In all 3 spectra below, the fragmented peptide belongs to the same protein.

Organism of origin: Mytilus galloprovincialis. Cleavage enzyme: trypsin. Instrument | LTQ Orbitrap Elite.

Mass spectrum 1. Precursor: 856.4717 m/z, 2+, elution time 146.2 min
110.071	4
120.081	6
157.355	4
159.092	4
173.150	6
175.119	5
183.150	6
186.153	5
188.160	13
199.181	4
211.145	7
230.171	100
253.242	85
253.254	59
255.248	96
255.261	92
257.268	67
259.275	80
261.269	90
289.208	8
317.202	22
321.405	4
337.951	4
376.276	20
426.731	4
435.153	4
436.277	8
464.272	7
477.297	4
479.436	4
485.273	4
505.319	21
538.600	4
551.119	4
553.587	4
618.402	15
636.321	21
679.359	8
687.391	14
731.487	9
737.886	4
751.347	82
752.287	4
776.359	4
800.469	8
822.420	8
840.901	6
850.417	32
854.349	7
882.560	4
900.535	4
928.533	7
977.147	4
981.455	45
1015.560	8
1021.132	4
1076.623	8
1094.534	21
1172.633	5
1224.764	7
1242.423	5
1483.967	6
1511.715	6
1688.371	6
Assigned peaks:
- y1, 376.276
- y2, 505.319
- y3, 618.402
- y4, 731.487
- y7, 1076.623
- b1, 317.202
- b2, 464.272
- b4, 636.321
- b5, 751.347
- b6, 850.417
- b7, 981.455
- b8, 1094.534
- a1, 289.208
- a2, 436.277
- a6, 822.420
- int(FGDD), 435.153
- imm. F, 120.081
- cleaved tag, 230.171
ID: (+229.16)-SFGDDVMLIEK(+229.16)
Match confidence: very high, 99%

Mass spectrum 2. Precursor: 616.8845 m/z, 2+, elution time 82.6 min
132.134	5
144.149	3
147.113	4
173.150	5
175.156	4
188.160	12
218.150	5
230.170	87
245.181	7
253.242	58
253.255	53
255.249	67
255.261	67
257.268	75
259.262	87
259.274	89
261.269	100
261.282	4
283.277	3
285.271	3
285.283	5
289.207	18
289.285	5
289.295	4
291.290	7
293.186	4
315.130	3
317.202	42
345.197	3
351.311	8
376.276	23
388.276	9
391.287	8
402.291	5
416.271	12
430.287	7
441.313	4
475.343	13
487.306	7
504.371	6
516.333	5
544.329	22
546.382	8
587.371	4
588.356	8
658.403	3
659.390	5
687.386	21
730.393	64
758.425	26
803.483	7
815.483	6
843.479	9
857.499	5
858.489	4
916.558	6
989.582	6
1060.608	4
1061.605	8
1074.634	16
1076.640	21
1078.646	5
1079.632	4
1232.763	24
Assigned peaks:
- y1, 376.276
- y2, 475.343
- y3, 546.382
- y6, 803.483
- y7, 916.558
- b1, 317.202
- b2, 430.287
- b3, 487.306
- b5, 687.386
- b6, 758.425
- b7, 857.499
- a1, 289.207
- a2, 402.291
- a5, 659.390
- parent, 1232.763
- cleaved tag, 230.170
ID: (+229.16)-SLGEAAVK(+229.16)
Match confidence: very high, 99%

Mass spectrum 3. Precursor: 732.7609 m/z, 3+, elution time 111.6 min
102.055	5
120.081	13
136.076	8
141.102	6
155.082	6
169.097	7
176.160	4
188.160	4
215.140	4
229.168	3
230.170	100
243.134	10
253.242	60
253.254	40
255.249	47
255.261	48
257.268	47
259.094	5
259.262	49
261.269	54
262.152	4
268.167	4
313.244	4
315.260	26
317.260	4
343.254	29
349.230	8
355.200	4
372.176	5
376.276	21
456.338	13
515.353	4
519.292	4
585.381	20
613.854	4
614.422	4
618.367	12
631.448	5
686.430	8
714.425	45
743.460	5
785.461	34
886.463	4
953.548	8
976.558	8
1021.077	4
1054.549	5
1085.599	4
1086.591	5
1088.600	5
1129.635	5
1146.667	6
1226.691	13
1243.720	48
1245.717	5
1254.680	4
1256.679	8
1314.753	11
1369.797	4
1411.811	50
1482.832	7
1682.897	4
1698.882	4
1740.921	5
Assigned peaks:
- y1, 376.276
- y3, 631.448
- y6, 976.558
- y8, 1146.667
- y9, 1243.720
- y10, 1314.753
- y11, 1411.811
- y12, 1482.832
- y14, 1740.921
- b1, 343.254
- b2, 456.338
- b3, 585.381
- b4, 714.425
- b5, 785.461
- b7, 953.548
- y2-NH3, 515.353
- y3-NH3, 614.422
- y4-NH3, 743.460
- y8-NH3, 1129.635
- y9-NH3, 1226.691
- y9-NH3(2+), 613.854
- a1, 315.260
- a4, 686.430
- int(PGL), 268.167
- int(PGLS), 355.200
- int(IEE), 372.176
- imm. E, 102.055
- cleaved tag, 230.170
ID: (+229.16)-IIEEAPAPGLSEEVRK(+229.16)
Match confidence: very high, 99%

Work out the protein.
3-methylcrotonyl-CoA carboxylase alpha subunit (MGAL_10B020298, A0A8B6HQN1).

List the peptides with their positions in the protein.
SFGDDVMLIEK (229-239), IIEEAPAPGLSEEVRK (276-291), SLGEAAVK (292-299).

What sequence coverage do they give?
5% coverage, from 35 of 718 residues.